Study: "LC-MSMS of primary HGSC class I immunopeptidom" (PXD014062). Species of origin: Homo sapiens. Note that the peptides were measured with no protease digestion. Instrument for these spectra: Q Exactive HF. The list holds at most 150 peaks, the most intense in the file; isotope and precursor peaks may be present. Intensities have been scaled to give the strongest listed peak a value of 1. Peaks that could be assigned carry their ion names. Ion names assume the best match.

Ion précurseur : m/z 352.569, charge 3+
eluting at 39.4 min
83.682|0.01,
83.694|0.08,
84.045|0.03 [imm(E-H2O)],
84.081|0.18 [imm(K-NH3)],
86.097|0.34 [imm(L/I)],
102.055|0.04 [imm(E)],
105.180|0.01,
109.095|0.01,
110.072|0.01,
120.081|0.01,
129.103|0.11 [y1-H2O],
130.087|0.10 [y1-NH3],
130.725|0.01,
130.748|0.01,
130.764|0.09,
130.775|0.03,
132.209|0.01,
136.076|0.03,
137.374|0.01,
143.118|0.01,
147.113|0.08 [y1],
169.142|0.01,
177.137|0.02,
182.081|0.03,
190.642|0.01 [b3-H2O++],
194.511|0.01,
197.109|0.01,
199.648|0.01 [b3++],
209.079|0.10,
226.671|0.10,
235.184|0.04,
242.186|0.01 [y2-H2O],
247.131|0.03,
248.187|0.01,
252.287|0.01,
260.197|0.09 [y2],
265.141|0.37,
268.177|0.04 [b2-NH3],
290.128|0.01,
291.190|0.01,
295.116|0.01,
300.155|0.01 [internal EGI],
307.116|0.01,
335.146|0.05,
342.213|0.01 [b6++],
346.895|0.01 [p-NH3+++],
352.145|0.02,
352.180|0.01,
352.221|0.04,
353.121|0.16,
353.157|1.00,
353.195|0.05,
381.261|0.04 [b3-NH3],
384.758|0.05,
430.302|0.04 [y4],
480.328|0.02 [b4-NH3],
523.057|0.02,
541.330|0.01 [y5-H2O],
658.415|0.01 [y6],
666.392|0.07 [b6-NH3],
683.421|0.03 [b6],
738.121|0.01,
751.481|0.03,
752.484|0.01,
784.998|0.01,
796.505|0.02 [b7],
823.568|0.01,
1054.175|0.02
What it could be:
  KRIVEGILK (0.99)
Theoretical neutral mass: 1054.6863 Da
Intensity explained: 34%
Backbone bonds with an ion: 5 of 8
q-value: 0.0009
From protein: Elongin-B (ELOB, Q15370)
Protein's organism: Homo sapiens
Neutral mass: 1054.685 Da
Order taken from the database: K1-I3, V4-E5